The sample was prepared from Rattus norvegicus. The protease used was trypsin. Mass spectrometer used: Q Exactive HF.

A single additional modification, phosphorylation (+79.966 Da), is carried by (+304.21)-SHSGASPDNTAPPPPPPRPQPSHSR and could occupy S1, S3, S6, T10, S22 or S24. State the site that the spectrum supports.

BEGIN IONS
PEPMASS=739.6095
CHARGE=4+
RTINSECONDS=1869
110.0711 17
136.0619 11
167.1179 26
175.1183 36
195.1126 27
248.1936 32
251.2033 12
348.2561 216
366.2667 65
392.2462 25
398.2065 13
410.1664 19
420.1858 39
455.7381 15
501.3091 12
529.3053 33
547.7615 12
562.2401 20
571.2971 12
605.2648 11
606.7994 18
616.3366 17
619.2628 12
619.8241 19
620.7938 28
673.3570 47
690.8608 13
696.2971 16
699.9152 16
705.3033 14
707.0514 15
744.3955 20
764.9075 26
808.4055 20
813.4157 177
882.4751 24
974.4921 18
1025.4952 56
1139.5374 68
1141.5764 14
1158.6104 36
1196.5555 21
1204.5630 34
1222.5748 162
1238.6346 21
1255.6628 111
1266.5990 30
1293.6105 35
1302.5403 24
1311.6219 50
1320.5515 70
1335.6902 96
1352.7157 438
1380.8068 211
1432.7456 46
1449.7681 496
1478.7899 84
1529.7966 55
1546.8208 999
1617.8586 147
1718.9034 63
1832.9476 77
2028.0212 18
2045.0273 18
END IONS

The modification sits at S6, so the peptide is (+304.21)-SHSGAS(+79.97)PDNTAPPPPPPRPQPSHSR. The assignment to S6 agrees with b3+ at 616.3366, b4+ at 673.3570 and b5+ at 744.3955, while the assignment to S3 does not. The assignment to S6 agrees with b8++ at 562.2401, y16+ at 1718.9034 and y17+ at 1832.9476, while the assignment to T10 does not. Checked against b1+ at 392.2462, b2+ at 529.3053 and b4+ at 673.3570: S6 fits, no fit for S1.

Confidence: firm
Labelled peaks:
y1+: 175.1183
y7+: 808.4055
y10+: 1158.6104
y11+: 1255.6628
y12+: 1352.7157
y13+: 1449.7681
y14+: 1546.8208
y15+: 1617.8586
y16+: 1718.9034
y17+: 1832.9476
y18++: 974.4921
y19+: 2045.0273
b1+: 392.2462
b2+: 529.3053
b3+: 616.3366
b4+: 673.3570
b5+: 744.3955
b8++: 562.2401
b9++: 619.2628
b11++: 705.3033
y10-NH3+: 1141.5764
y10-NH3++: 571.2971
y11-NH3+: 1238.6346
y11-NH3++: 619.8241
y12-NH3+: 1335.6902
y13-NH3+: 1432.7456
y14-NH3+: 1529.7966
y14-H2O++: 764.9075
b6-H3PO4+: 813.4157
b7-H3PO4++: 455.7381
b8-H3PO4+: 1025.4952
b9-H3PO4+: 1139.5374
b10-H2O+: 1320.5515
b10-H3PO4++: 620.7938
b11-H3PO4+: 1311.6219
b11-H2O++: 696.2971
a2+: 501.3091
int(PP-CO): 167.1179
int(PP): 195.1126
imm. H: 110.0711